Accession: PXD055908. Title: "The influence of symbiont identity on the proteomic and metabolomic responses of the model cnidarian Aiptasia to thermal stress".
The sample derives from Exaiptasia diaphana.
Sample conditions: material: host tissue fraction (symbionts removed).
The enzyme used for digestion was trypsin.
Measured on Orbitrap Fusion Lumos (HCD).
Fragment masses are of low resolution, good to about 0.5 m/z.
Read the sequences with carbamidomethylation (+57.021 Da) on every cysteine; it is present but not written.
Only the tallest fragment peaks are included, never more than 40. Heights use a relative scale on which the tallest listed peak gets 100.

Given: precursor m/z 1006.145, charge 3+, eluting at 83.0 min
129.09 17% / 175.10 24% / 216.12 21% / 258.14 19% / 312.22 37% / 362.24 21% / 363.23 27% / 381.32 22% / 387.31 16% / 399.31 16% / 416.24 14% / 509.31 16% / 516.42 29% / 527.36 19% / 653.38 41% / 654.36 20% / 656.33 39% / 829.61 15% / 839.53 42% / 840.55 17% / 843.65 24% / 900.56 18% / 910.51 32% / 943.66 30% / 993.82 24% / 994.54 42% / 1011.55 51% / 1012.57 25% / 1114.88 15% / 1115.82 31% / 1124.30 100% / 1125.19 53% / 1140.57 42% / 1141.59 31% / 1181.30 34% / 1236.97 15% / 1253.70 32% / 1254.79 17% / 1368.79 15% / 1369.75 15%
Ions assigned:
m/z 175.10: y1
m/z 312.22: b3
m/z 387.31: y3
m/z 399.31: b4
m/z 509.31: b5-18
m/z 516.42: y4
m/z 527.36: b5
m/z 653.38: y5
m/z 654.36: y5 M+1
m/z 656.33: b6
m/z 839.53: y6
m/z 840.55: y6 M+1
m/z 843.65: y14^2
m/z 910.51: y7
m/z 943.66: y16^2
m/z 993.82: y17^2
m/z 1011.55: y8
m/z 1012.57: y8 M+1
m/z 1124.30: y19^2
m/z 1140.57: y9
m/z 1141.59: y9 M+1
m/z 1181.30: y20^2
m/z 1253.70: y10
m/z 1254.79: y10 M+1
m/z 1368.79: y11
m/z 1369.75: y11 M+1
What it could be:
#1 [Gln->pyro-Glu]-QLSSQENPYTSLTSEDIETAWHEVLR - confident, 99%
Modified residues: cyclisation to pyroglutamate on the N-terminus | Monoisotopic mass: 3015.4098 Da | Explained intensity: 70% | Bonds covered: 18 of 25 | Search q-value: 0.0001 | From protein: Uncharacterized protein (A0A913WUE9) | Species: Exaiptasia diaphana | Observed mass: 3015.413 Da | Residues whose order the peaks leave open: Q1-S3, P8-Y9, S11-L12, T13-E15, V24-L25